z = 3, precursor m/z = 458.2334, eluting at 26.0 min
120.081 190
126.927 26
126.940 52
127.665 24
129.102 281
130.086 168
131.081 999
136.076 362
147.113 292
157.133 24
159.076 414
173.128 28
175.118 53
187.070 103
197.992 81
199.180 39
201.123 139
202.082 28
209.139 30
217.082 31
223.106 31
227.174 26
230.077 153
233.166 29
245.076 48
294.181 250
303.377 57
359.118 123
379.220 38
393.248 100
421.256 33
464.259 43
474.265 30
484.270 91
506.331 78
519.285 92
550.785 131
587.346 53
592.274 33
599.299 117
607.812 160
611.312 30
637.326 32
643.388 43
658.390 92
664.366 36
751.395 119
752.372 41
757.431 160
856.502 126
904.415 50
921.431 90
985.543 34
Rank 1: SANDEVNHLVFK (confidence 0.99)
Modified residues: none | Chemical formula: C60H93N17O20 | Theoretical neutral mass: 1371.6783 Da | Error: +0.1 ppm | Bonds covered: 10 of 11 | Order not shown by the fragments: S1-A2
Marked peaks:
ion	m/z
imm. F	120.08
y1-H2O	129.10
y1-NH3	130.09
a2	131.08
y1	147.11
b2	159.08
int ND-CO	202.08
int DE-CO	217.08
int ND	230.08
int DE	245.08
y2	294.18
int NDE	359.12
y6++	379.22
y3	393.25
int VNHL	464.26
y8-H2O++	484.27
y4	506.33
y9++	550.79
y10-NH3++	599.30
y10++	607.81
y5	643.39
y6	757.43
y7	856.50
y8	985.54

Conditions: Proteins were digested with trypsin. Fragmented using HCD.